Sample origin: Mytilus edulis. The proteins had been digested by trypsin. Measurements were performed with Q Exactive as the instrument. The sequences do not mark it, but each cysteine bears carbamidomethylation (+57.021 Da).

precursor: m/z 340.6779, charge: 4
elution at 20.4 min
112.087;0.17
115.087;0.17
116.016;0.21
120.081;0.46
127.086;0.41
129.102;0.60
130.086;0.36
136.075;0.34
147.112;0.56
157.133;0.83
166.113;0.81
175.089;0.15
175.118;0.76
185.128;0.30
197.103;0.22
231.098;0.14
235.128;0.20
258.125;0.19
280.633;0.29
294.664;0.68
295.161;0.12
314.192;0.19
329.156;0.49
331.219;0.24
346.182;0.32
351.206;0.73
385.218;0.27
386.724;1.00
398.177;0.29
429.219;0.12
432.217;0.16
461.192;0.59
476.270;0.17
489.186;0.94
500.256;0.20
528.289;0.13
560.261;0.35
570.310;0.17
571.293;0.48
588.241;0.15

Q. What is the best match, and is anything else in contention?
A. GRDCVAIAADRR [very high, 99%]

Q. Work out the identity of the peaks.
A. 175.118 is y1, 331.219 is y2, 166.113 is y2^2, 294.664 is y5^2, 351.206 is y6^2, 386.724 is y7^2, 329.156 is b3, 489.186 is b4, 314.192 is y2-NH3, 429.219 is y3-NH3, 500.256 is y4-NH3, 570.310 is y5-H2O, 571.293 is y5-NH3, 197.103 is b2-NH3, 461.192 is a4, 157.133 is int AI-CO, 185.128 is int AI, 112.087 is immonium R-NH3